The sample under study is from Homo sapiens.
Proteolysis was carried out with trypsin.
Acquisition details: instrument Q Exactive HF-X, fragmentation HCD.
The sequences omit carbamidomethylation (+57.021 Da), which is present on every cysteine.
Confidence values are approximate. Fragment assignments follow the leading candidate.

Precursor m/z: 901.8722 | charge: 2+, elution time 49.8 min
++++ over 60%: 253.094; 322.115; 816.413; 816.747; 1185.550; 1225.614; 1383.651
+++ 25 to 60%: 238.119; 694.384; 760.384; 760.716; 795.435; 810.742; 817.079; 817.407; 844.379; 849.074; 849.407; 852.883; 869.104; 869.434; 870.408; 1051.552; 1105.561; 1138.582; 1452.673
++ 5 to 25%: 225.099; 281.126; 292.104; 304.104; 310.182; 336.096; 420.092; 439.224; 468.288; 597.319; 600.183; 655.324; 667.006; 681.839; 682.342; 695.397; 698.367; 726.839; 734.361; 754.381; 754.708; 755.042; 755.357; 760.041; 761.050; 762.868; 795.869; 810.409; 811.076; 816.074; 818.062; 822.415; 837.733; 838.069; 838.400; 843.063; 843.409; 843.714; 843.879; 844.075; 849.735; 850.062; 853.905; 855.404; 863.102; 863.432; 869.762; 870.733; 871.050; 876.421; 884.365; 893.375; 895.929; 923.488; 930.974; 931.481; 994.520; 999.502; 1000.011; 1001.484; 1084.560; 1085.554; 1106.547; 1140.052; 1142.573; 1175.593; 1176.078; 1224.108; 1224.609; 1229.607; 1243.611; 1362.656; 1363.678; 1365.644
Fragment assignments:
- 225.099: a2
- 253.094: b2
- 310.182: y2
- 322.115: b3-H3PO4
- 420.092: b3
- 439.224: y3
- 600.183: b5-H2O
- 726.839: y13-H3PO4++
- 852.883: parent-H3PO4++
- 1185.550: y10
- 1365.644: y12-H2O
- 1383.651: y12
- 1452.673: y13-H3PO4
Peptide call: DHS[+79.9663]PTPSVFNSDEER[+6.0201], probability 70%; or another sequence or form, probability 30%
Measured neutral mass: 1801.730 Da